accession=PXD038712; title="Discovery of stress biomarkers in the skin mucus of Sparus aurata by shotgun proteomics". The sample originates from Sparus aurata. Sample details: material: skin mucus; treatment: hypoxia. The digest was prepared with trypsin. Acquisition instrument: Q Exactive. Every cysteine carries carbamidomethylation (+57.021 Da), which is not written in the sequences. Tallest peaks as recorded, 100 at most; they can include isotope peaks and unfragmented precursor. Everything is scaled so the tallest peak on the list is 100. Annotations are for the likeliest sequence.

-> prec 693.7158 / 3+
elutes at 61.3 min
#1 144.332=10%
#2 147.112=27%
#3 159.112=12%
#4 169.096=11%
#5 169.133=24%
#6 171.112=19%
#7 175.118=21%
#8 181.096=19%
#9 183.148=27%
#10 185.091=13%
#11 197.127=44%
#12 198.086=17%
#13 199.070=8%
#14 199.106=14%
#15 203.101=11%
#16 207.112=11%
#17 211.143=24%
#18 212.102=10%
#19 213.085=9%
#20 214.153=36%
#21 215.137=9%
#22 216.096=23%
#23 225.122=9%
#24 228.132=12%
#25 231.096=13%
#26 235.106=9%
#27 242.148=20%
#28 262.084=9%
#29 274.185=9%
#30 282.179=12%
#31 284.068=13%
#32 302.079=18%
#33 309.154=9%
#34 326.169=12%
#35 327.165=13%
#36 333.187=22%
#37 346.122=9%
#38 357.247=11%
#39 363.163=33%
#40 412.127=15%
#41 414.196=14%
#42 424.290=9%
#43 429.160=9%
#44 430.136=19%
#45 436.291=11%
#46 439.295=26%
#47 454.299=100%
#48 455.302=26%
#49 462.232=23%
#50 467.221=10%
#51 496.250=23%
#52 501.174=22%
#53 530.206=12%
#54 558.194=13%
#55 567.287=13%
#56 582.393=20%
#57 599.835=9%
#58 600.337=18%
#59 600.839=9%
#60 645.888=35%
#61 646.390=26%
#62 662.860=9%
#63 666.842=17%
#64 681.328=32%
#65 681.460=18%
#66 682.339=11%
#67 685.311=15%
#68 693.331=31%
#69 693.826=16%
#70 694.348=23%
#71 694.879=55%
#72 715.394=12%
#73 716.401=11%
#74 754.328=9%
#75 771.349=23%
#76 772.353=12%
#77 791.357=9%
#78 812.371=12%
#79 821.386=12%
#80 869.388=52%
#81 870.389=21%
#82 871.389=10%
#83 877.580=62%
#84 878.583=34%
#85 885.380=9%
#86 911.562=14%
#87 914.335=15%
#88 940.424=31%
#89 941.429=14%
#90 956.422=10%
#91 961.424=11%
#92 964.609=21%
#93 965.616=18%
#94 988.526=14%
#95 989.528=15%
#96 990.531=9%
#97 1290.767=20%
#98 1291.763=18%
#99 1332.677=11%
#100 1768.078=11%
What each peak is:
147.11 → y1 +K
357.25 → y3 +PL
454.30 → y4 +P
582.39 → y5 +K
681.46 → y6 +V
877.58 → y8 +PV
439.30 → y8^2
964.61 → y9 +S
1290.77 → y12 +PTQ
645.89 → y12^2
242.15 → b2 +QL
436.29 → y4-18
225.12 → b2-17
326.17 → b3-17
771.35 → b7-18
869.39 → b8-17
214.15 → a2
309.15 → int(PTQ-18)
327.17 → int(PTQ)
346.12 → int(TED)
414.20 → int(PTQS)
424.29 → int(PVVK)
455.30 → y4 isotope
646.39 → y12^2 isotope
772.35 → b7-18 isotope
870.39 → b8-17 isotope
871.39 → b8-17 2nd isotope
878.58 → y8 isotope
965.62 → y9 isotope
1291.76 → y12 isotope
First choice: QLTEDTTPTQSPVVKPPLK (confidence 0.99)
Modified residues: none
Chemical formula: C92H155N23O31
Monoisotopic mass: 2078.1259 Da
Mass error: -0.2 ppm
Cleavages seen: 9 of 18
Residues whose order the peaks leave open: Q1-L2, T3-T7, P8-Q10, P12-V13, P17-L18